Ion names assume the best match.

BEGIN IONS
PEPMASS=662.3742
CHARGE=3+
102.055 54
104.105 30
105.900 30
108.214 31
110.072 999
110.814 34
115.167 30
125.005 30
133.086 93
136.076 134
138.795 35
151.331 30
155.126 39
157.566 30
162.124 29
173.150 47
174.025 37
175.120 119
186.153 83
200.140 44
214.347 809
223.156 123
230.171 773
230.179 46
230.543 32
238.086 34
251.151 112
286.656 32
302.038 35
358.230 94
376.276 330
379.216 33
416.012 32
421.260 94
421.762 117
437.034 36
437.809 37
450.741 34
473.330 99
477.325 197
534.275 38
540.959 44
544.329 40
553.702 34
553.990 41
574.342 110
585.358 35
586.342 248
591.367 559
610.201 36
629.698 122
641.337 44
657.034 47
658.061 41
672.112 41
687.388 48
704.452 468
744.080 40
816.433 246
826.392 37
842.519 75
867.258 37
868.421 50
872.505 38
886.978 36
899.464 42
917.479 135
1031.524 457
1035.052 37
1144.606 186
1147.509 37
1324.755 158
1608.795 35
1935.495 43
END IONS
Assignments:
y1	376.276
y2	477.325
y3	591.367
y4	704.452
y5²⁺	421.260
b1	358.230
b3	586.342
b4	687.388
b5	816.433
b6	917.479
b7	1031.524
b8	1144.606
b9²⁺	641.337
y3-NH3	574.342
b6-H2O	899.464
internal-LH-CO	223.156
internal-LH	251.151
imm(E)	102.055
imm(H)	110.072
tag ion	230.171
Candidate: (+229.16)-QLDTETNLHLNTK(+229.16)
Confidence: 99%
Close rivals: none
Modified residues: a TMT 6/10/11-plex tag on the N-terminus and a TMT 6/10/11-plex tag on K13
Formula: C80[13C]8H147N21[15N]2O28
Calculated monoisotopic mass: 1984.0995 Da
Mass error: +0.6 ppm
Intensity explained: 61%
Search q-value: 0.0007
Protein match: Nucleoprotein TPR (TPR, P12270)
Protein positions: 879-891
Measured neutral mass: 1984.101 Da

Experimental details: Species: Homo sapiens. Sample details: strain: iPSC line with NKX2-1 GFP and SFTPC tdTomato reporters; material: iPSC-derived alveolar epithelial type 2 cells; genotype: doxycycline-inducible KRAS G12D in AAVS1; extract: whole proteome; tmt mix: doxycycline vs vehicle. The protein sample was treated with trypsin for digestion. Note that the instrument was Q Exactive HF-X. The peak lists were processed by MaxQuant, which moves fragments of known charge to their 1+ m/z.